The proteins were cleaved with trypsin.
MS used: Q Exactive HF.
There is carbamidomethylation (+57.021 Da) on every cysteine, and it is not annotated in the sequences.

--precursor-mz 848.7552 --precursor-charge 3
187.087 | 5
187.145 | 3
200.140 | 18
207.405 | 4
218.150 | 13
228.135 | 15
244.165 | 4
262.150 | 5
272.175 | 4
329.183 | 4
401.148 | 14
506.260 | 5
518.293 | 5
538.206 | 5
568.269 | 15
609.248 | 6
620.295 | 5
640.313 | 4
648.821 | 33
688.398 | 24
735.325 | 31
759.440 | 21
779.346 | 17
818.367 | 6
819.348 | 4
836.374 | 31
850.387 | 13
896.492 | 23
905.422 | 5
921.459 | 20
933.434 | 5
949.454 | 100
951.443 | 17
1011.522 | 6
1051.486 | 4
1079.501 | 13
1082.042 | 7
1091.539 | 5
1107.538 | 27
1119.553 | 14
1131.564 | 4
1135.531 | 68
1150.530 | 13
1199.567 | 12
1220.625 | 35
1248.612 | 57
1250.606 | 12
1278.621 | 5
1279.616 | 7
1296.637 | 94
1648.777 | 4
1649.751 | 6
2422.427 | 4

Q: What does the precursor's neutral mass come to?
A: It is 2543.244 Da, since (m/z − 1.00728) × 3 gives that value.

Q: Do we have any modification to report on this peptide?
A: Modifications to report: none.

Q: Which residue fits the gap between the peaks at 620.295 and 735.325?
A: The two peaks differ by 115.030; this matches aspartate (D), residue mass 115.027.

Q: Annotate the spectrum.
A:
ion	m/z
y2+	218.15
y5+	518.29
y7+	688.40
y8+	759.44
y9+	896.49
y10+	1011.52
y10++	506.26
y12+	1199.57
y13+	1296.64
y13++	648.82
b5+	620.30
b6+	735.33
b7+	836.37
b8+	949.45
b9+	1135.53
b9++	568.27
b10+	1248.61
b14+	1648.78
y2-H2O+	200.14
y3-NH3+	329.18
y13-H2O+	1278.62
y13-NH3+	1279.62
y13-NH3++	640.31
b7-H2O+	818.37
b7-NH3+	819.35
a8+	921.46
a9+	1107.54
a10+	1220.63
internal PGMD	401.15
internal PGMDH	538.21
internal PGMDHA	609.25

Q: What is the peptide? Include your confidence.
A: RMQGFDTLWLPGMDHAGIATQAK - 99%

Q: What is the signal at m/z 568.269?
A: m/z 568.269 represents b9++, namely the first 9 residues (RMQGFDTLW), charge 2+.